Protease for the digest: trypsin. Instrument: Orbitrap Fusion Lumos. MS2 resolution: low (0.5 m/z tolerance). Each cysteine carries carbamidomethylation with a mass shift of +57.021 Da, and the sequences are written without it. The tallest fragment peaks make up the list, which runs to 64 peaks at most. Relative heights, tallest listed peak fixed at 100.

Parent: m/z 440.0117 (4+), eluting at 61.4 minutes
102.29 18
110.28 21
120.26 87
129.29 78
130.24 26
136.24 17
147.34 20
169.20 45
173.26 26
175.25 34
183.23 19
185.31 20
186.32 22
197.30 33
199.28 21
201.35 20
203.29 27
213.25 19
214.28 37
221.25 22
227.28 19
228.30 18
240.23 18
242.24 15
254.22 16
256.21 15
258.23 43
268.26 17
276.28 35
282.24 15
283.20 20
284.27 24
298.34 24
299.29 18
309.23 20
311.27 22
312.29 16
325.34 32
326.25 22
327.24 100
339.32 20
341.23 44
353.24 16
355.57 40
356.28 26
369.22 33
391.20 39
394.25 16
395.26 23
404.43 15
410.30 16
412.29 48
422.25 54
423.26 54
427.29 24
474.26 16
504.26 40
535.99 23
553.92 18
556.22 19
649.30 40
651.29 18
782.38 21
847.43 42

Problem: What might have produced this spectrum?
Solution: KLNAELIKPVFLDEK [secure]

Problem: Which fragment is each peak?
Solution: imm F 120.26; a2 or b4^2 214.28; b2 242.24; y2 276.28; b3 356.28; y3 391.20; b4-17 410.30; b4 427.29; y4 504.26; b10^2 553.92; y5 651.29; y7 847.43